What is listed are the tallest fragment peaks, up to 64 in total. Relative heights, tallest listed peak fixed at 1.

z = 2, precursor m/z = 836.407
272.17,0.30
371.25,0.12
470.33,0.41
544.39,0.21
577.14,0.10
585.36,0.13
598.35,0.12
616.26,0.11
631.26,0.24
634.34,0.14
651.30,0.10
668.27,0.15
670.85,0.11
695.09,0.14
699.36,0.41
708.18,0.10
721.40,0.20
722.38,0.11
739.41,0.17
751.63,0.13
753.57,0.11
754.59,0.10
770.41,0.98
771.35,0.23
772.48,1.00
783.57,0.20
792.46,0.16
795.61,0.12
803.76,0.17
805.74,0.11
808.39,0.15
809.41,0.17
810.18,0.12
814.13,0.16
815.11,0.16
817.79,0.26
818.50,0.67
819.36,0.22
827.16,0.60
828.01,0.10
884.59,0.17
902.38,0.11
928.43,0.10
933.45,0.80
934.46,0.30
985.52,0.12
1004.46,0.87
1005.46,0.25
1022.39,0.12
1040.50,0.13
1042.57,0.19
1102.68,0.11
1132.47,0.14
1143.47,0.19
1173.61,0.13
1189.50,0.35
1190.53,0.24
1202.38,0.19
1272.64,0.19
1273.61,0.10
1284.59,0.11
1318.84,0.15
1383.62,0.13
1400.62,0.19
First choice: [-17.0265]-QKNEGQAYANDVVPR
Confidence: very high
Mods: cyclisation to pyroglutamate on the N-terminus | Calculated monoisotopic mass: 1670.8012 Da | Bonds covered: 10 of 14 | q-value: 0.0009 | Measured neutral mass: 1670.799 Da | Residues whose order the peaks leave open: Q1-E4, P14-R15
Interpreted peaks:
m/z 272.17: y2
m/z 371.25: y3
m/z 470.33: y4
m/z 585.36: y5
m/z 699.36: y6
m/z 770.41: y7
m/z 933.45: y8
m/z 1004.46: y9
m/z 1132.47: y10
m/z 1189.50: y11
m/z 668.27: b6
m/z 739.41: b7
m/z 902.38: b8
m/z 544.39: b10²⁺
m/z 1202.38: b11
m/z 1400.62: b13
m/z 651.30: b6-NH3
m/z 721.40: b7-H2O
m/z 1284.59: b12-NH3
m/z 1383.62: b13-NH3
m/z 827.16: parent-H2O²⁺
m/z 722.38: b7-H2O M+1
m/z 771.35: y7 M+1
m/z 934.46: y8 M+1
m/z 1005.46: y9 M+1
m/z 1190.53: y11 M+1

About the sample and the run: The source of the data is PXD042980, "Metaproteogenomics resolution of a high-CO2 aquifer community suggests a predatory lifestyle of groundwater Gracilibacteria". Metaproteogenomics of a high-CO2 cold-water geyser groundwater community enriched in Gracilibacteria, sampled over a 12-day time series. Groundwater was sequentially filtered onto 0.2-µm and 0.1-µm filters; metaproteomes were measured for a time series of 0.2-µm filters, pooled size fractions and a bulk 0.1-µm filter to infer Gracilibacteria lifestyle from expressed proteins. Filter protein extraction (SDS, sonication, TCA precipitation), SDS-PAGE with ten gel slices per lane, in-gel trypsin digestion; C18 nanoLC (82 min gradient) on LTQ Orbitrap Elite, CID top 20 DDA. Sample details: organism: groundwater microbial community; material: filtered groundwater biomass; setting: high-CO2 cold-water geyser groundwater; extract: SDS protein extract, in-gel tryptic digest. The proteins underwent trypsin digestion. These are CID spectra acquired on LTQ Orbitrap Elite. The fragment scans are low resolution (about ±0.5 m/z).